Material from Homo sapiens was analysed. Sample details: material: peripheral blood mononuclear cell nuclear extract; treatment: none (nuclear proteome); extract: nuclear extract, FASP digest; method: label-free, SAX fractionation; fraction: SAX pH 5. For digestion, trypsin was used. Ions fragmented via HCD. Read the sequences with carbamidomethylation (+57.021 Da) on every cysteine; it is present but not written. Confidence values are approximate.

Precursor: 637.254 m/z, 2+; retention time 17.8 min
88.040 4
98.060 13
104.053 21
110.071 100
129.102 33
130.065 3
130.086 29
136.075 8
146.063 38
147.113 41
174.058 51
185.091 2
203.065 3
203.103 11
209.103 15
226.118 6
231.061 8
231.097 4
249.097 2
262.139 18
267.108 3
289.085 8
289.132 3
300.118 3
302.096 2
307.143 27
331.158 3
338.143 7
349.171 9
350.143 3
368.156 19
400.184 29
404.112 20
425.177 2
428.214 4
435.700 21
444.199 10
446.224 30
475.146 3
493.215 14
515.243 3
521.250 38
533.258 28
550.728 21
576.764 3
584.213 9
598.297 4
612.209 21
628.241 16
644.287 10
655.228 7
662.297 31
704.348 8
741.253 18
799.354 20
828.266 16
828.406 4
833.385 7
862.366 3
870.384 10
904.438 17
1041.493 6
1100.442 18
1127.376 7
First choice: [Acetyl]-MDDAHESPSDK
Posterior probability: 99%
Alternatives: none close
Modifications: acetylation on the N-terminus
Molecular formula: C50H76N14O23S
Matched intensity: 77%
Cleavages seen: 10 of 10
Organism: Homo sapiens
Measured neutral mass: 1272.493 Da
Fragment matches: y1 (147.113); y2 (262.139); y3 (349.171); y4 (446.224); y5 (533.258); y6 (662.297); y7 (799.354); y7 2+ (400.184); y8 (870.384); y8 2+ (435.700); y9 2+ (493.215); y10 (1100.442); y10 2+ (550.728); b1 (174.058); b2 (289.085); b3 (404.112); b4 (475.146); b5 (612.209); b6 (741.253); y1-H2O (129.102); y1-NH3 (130.086); y3-H2O (331.158); y4-H2O (428.214); y5-H2O (515.243); y6-H2O (644.287); a1 (146.063); a5 (584.213); p-H2O 2+ (628.241); SP internal (185.091); SD internal (203.065); AH internal (209.103); DD internal (231.061); HE-H2O internal (249.097); HE internal (267.108); PSD internal (300.118); DDA internal (302.096); AHE internal (338.143); AHES internal (425.177); imm(D) (88.040); imm(M) (104.053); imm(H) (110.071)